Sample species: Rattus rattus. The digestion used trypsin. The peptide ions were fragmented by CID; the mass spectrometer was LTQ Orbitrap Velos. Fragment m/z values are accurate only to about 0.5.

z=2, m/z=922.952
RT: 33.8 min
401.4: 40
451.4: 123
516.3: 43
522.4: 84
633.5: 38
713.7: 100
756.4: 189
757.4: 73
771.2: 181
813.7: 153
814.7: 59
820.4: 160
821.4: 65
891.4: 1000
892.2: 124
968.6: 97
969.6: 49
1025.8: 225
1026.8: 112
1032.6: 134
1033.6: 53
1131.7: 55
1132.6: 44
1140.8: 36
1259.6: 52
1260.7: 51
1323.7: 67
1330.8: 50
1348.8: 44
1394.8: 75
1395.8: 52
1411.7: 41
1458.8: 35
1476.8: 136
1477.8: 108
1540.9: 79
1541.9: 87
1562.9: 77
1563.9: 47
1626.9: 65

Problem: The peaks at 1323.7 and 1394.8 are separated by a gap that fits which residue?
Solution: Gap of 71.1 observed, consistent with residue mass 71.0 for alanine (A).

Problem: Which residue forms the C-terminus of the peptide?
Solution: Lysine, K.

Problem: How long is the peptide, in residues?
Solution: The peptide has 12 residues.

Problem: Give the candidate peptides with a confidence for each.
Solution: (+42.01)-M(+15.99)DDREDLVYQAK(+304.21)
Conf.: 0.99
Competing matches: -

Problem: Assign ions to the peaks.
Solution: 451.4 (y1) | 522.4 (y2) | 633.5 (y3-NH3) | 713.7 (y9 2+) | 771.2 (y10 2+) | 813.7 (y4) | 814.7 (y4 13C) | 820.4 (b6) | 821.4 (b6 13C) | 1025.8 (y6) | 1026.8 (y6 13C) | 1032.6 (b8) | 1033.6 (b8 13C) | 1140.8 (y7) | 1323.7 (b10) | 1394.8 (b11) | 1395.8 (b11 13C) | 1540.9 (y10) | 1541.9 (y10 13C)

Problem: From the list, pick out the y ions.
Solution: y1, y2, y4, y6, y7, y9 and y10.

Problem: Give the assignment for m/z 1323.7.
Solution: The peak at m/z 1323.7 is the ion b10, which here means the first 10 residues (MDDREDLVYQ), charge 1+.

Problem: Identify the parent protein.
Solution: 14-3-3 protein epsilon (Ywhae, P62260, Rattus norvegicus), residues 1 to 12.